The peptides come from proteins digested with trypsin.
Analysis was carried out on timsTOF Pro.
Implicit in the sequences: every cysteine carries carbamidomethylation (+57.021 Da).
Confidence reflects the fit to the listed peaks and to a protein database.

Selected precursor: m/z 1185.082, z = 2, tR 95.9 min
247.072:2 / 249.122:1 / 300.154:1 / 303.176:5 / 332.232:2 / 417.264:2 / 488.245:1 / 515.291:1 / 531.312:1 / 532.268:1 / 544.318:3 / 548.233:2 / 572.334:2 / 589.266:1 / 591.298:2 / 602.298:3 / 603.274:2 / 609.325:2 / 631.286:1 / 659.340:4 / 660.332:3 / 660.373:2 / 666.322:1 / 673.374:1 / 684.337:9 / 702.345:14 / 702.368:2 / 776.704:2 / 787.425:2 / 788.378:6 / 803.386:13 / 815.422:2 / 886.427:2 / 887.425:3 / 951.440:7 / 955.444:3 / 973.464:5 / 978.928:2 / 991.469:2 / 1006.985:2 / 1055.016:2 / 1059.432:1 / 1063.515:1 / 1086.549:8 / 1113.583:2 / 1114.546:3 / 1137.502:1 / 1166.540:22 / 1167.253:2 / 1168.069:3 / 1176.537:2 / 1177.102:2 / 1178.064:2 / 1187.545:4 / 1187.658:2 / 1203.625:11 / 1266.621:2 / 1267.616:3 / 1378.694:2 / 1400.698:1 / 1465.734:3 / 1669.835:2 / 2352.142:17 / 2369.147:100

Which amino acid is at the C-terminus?
Arginine [R].

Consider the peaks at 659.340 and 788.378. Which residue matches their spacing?
Gap 129.038: glutamate (E), residue mass 129.043.

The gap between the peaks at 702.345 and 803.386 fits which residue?
Here the gap is 101.041, a match for threonine (T) with its residue mass of 101.048.

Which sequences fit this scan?
AATIMDVTTSLVSQYEDQLQR
Match confidence: 99%

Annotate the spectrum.
m/z 2369.147: precursor+
m/z 1166.540: y9+
m/z 702.345: b7+
m/z 803.386: b8+
m/z 1203.625: b12+
m/z 684.337: b7-H2O+
m/z 1086.549: b11-H2O+
m/z 951.440: y7+
m/z 788.378: y6+
m/z 303.176: y2+
m/z 973.464: b10-H2O+
m/z 659.340: y5+
m/z 544.318: y4+
m/z 1465.734: y12+
m/z 603.274: b6+
m/z 886.427: b9-H2O+
m/z 991.469: b10+
m/z 1378.694: y11+
m/z 1006.985: y17++
m/z 1055.016: y18-NH3++
m/z 488.245: b5+
m/z 1063.515: y18++
m/z 1400.698: b14-H2O+

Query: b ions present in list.
b5, b6, b7, b8, b10 and b12.

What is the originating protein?
Anaphylatoxin-like domain-containing protein (A0A8C9ZQH0, Sander lucioperca), residues 602 to 622 (shared; other genes: 4).

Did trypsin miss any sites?
Count: 0.